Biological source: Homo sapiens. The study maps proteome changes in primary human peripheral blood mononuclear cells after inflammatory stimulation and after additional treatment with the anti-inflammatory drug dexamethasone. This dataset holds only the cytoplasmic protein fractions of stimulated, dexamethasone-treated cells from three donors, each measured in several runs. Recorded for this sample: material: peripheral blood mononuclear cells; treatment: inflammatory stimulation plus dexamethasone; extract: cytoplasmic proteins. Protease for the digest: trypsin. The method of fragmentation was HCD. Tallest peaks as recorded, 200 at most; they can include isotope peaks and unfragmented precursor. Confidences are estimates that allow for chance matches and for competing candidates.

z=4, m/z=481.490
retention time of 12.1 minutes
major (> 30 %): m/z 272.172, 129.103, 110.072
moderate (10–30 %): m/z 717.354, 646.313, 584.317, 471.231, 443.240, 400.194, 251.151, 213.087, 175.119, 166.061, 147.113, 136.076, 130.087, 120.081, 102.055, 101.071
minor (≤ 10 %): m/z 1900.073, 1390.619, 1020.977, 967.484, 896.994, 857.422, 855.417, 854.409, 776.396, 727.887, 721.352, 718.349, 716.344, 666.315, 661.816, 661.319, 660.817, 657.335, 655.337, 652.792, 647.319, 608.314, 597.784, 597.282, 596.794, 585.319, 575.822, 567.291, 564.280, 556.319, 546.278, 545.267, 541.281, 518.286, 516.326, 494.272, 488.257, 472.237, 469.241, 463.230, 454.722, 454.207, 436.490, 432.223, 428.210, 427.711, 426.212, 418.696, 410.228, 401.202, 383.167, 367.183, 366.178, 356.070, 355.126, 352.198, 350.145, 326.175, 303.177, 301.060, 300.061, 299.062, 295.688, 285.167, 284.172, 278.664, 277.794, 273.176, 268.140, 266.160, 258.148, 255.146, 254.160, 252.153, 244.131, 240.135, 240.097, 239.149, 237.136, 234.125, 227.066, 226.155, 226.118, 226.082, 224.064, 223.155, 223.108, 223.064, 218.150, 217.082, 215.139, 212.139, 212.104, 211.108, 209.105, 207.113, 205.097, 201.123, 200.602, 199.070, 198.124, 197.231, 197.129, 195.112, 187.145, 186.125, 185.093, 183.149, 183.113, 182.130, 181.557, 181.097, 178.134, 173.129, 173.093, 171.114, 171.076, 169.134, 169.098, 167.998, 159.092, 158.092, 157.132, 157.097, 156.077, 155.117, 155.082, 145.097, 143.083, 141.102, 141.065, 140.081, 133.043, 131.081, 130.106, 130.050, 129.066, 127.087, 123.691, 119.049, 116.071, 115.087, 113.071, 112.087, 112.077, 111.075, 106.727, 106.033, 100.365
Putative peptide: QRDALQ(+0.98)QDLHATGSEPR
Confidence: long shot, 35%
Close rivals: QRDALQQ(+0.98)DLHATGSEPR (long shot, 35%); QRDALQQDLHATGSEPR isolated at M+1 (long shot, 30%)
Protein match: Ras-related protein Rab-44 (RAB44, Q7Z6P3) | Organism: Homo sapiens | Observed mass: 1921.931 Da
Assigned peaks, assuming the first: a1 101.071 | E immonium 102.055 | H immonium 110.072 | H immonium+i 111.075 | R-NH3 immonium 112.087 | y1-NH3 158.092 | y1 175.119 | b3²⁺ 200.602 | y2-H2O 254.160 | y2-NH3 255.146 | b2-NH3 268.140 | y2 272.172 | y2+i 273.176 | b2 285.167 | internal DLH 366.178 | internal DLH+i 367.183 | b3-NH3 383.167 | b3 400.194 | y8²⁺ 427.711 | y8²⁺+i 428.210 | a4 443.240 | b4-NH3 454.207 | b4 471.231 | b4+i 472.237 | y5 545.267 | a5 556.319 | b5-NH3 567.291 | b5 584.317 | b5+i 585.319 | y11-H2O²⁺ 596.794 | y11-NH3²⁺ 597.282 | y11-NH3²⁺+i 597.784 | y6 646.313 | y6+i 647.319 | y7 717.354 | y8 854.409 | y8+i 855.417 | y9 967.484